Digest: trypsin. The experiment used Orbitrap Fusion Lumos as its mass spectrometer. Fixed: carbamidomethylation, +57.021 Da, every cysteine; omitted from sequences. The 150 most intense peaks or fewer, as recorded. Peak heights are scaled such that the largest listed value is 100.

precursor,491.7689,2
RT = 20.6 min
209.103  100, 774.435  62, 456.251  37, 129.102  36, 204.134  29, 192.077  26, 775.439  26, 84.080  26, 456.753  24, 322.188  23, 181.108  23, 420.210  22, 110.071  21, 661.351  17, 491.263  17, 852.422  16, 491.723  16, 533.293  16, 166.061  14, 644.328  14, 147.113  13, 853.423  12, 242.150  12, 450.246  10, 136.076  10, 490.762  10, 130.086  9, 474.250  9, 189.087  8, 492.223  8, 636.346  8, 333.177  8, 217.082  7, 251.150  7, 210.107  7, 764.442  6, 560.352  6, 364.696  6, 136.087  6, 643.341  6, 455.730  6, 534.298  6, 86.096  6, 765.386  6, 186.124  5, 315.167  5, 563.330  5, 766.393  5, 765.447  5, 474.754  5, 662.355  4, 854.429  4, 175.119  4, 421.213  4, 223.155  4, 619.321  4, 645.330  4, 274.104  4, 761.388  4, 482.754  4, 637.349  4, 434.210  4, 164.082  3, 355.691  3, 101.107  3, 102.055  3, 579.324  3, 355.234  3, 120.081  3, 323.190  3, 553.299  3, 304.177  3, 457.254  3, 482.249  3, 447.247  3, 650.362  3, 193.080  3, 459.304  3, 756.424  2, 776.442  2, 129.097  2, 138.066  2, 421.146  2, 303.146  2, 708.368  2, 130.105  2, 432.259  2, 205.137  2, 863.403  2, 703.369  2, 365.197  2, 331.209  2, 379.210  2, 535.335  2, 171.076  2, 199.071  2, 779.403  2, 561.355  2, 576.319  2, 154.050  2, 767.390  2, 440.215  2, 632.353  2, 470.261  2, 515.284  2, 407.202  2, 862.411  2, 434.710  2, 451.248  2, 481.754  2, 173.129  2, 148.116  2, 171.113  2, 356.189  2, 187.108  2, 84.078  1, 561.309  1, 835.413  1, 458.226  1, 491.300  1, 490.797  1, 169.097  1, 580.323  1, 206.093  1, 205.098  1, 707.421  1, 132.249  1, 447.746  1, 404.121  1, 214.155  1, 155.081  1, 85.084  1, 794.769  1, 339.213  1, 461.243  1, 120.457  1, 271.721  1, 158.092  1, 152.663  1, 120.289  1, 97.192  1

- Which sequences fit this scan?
  1) AHLQLSEGK	99%

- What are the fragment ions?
  K-NH3 immonium	84.08
K-NH3 immonium 13C	85.08
L/I immonium	86.10
K immonium	101.11
E immonium	102.06
H immonium	110.07
y1-H2O	129.10
y1-NH3	130.09
y1-H2O 13C	130.11
y1	147.11
y1 13C	148.12
a2	181.11
y2-H2O	186.12
y2-NH3	187.11
internal-SE-CO	189.09
internal-SE-H2O	199.07
y2	204.13
y2 13C	205.14
b2	209.10
b2 13C	210.11
internal-LQ-CO	214.16
internal-SE	217.08
internal-HL-CO	223.16
internal-LQ	242.15
internal-HL	251.15
internal-SEG	274.10
b3-H2O	304.18
y3-H2O	315.17
b3	322.19
b3 13C	323.19
y3	333.18
internal-LQL	355.23
y7-NH3²⁺	379.21
y4	420.21
y4 13C	421.21
y8-H2O²⁺	447.25
y8-H2O²⁺ 13C	447.75
b4	450.25
b4 13C	451.25
y8²⁺	456.25
y8²⁺ 13C	456.75
y8²⁺ 13C2	457.25
internal-QLSE	458.23
y5-H2O	515.28
y5	533.29
y5 13C	534.30
a5	535.34
b5	563.33
b6-H2O	632.35
y6-H2O	643.34
y6-NH3	644.33
y6-NH3 13C	645.33
b6	650.36
y6	661.35
y6 13C	662.36
y7-H2O	756.42
b7-H2O	761.39
y7	774.44
y7 13C	775.44
y7 13C2	776.44
b7	779.40
Another precursor seems to contribute: KSEGFTGVR, 2+, precursor 490.76. Ions: y1 175.12, y3 331.21, y4 432.26, y5 579.32, y6 636.35, y7 765.39, y8 852.42